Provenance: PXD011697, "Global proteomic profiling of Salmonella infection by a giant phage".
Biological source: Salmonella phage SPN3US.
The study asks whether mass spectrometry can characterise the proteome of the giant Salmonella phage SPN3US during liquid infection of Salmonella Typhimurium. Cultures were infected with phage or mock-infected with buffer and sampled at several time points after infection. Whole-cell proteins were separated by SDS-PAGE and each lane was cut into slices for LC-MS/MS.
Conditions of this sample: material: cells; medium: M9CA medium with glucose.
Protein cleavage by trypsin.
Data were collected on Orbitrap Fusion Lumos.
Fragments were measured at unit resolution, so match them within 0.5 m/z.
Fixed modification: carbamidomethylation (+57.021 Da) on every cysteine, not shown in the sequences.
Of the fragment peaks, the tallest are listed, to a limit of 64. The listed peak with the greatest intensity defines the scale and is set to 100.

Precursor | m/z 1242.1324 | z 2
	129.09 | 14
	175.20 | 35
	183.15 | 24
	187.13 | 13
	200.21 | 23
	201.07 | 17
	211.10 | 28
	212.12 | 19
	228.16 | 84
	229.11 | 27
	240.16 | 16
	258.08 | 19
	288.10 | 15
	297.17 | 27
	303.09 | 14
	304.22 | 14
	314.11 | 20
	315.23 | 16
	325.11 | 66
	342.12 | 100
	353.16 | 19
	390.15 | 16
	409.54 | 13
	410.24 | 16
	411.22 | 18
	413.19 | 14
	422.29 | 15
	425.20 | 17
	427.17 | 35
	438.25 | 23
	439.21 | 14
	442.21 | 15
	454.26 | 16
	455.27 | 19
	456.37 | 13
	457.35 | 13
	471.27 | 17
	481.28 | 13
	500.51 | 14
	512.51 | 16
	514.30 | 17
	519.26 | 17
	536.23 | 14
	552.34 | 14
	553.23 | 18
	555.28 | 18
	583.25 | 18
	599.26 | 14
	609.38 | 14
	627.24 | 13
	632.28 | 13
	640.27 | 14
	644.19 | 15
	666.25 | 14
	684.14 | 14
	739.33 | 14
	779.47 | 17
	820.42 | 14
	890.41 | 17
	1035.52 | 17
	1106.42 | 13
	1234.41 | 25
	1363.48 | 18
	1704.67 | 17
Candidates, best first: {"INNLPLNPMIEQATNTLSESQR": 0.99}
Modified residues: none
Molecular formula: C104H175N31O37S
Error: +0.7 ppm
Intensity explained: 47%
Cleavages seen: 14 of 21
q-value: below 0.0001
Observed mass: 2482.250 Da
Residues whose order the peaks leave open: I1-N2, L6-N7, P8-I10, T14-N15, T16-S18
Peak assignments: 175.20 y1 | 200.21 a2 | 211.10 b2-NH3 | 228.16 b2 | 303.09 y2 | 314.11 a3 | 325.11 b3-NH3 | 342.12 b3 | 390.15 y3 | 427.17 a4 | 438.25 b4-NH3 | 455.27 b4 | 519.26 y4 | 552.34 b5 | 779.47 b7 | 820.42 y7 | 1035.52 y9 | 1106.42 y10 | 1234.41 y11 | 1363.48 y12 | 1704.67 y15